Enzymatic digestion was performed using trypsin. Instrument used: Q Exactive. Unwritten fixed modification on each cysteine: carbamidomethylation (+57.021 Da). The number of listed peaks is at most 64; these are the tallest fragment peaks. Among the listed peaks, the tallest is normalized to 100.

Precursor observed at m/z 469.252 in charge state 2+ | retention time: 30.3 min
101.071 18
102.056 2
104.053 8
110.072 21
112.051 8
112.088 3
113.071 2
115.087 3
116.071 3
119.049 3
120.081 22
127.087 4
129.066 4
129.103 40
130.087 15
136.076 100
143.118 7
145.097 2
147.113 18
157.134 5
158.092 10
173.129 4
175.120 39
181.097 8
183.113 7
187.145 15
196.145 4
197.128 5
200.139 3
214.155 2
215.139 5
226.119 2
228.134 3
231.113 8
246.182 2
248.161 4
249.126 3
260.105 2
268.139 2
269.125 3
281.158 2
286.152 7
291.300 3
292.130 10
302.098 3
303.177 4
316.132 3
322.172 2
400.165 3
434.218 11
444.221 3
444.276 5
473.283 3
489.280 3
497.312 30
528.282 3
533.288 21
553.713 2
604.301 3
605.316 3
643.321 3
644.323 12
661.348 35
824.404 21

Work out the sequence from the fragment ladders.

The precursor at m/z 469.252 with charge 2+ has a neutral mass of 936.489 Da.

y ions read from the C-terminal end; the starting point is water plus a proton (19.018):
y1 175.120: +156.102 = R
y2 303.177: +128.057 = Q
y3 434.218: +131.041 = M
y4 533.288: +99.070 = V
y5 661.348: +128.060 = Q
y6 824.404: +163.056 = Y
From the final y ion to the full peptide (MH+): 113.09 = L/I

The peptide comes out as IYQVMQR, calculated mass 936.485 Da. The steps do not tell L from I, so the letters chosen there are not shown by the ladders.

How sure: 99%
Fragment matches: 175.120: y1, 303.177: y2, 434.218: y3, 533.288: y4, 661.348: y5, 824.404: y6, 158.092: y1-17, 286.152: y2-17, 644.323: y5-17, 200.139: internal QV-28, 228.134: internal QV, 260.105: internal MQ, 292.130: internal YQ, 101.071: imm(Q), 104.053: imm(M), 112.088: imm(R-17), 136.076: imm(Y)